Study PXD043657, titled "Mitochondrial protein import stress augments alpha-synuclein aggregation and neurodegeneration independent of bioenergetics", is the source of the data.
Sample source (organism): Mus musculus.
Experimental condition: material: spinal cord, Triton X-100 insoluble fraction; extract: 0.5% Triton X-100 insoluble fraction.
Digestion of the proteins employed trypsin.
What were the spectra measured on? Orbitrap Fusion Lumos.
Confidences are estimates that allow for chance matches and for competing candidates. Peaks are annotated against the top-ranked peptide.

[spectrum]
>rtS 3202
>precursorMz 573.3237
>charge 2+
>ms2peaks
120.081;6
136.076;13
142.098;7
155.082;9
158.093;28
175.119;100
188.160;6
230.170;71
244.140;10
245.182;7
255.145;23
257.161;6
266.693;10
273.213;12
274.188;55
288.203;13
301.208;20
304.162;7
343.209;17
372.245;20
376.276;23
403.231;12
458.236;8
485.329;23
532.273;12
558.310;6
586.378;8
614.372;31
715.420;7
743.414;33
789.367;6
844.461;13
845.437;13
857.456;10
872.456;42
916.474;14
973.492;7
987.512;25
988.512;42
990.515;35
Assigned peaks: 175.12 (y1 +R), 274.19 (y2 +V), 403.23 (y3 +E), 532.27 (y4 +E), 845.44 (y7 +ALE), 301.21 (b1 +[+229.1629]-A), 372.25 (b2 +A), 485.33 (b3 +L), 614.37 (b4 +E), 743.41 (b5 +E), 872.46 (b6 +E), 158.09 (y1-NH3), 257.16 (y2-NH3), 273.21 (a1), 586.38 (a4), 715.42 (a5), 844.46 (a6), 230.17 (intact tag)
Assignment: [+229.1629]-AALEEEVR 99%
Modified residues: a TMT 6/10/11-plex tag on the N-terminus | Formula: C46[13C]4H85N12[15N]O17 | Monoisotopic mass: 1144.6291 Da | Matched intensity: 62% | Cleavages seen: 7 of 7 | Source protein: Signal-induced proliferation-associated protein 1 (Sipa1, P46062) | Taxon: Mus musculus | Order taken from the database: none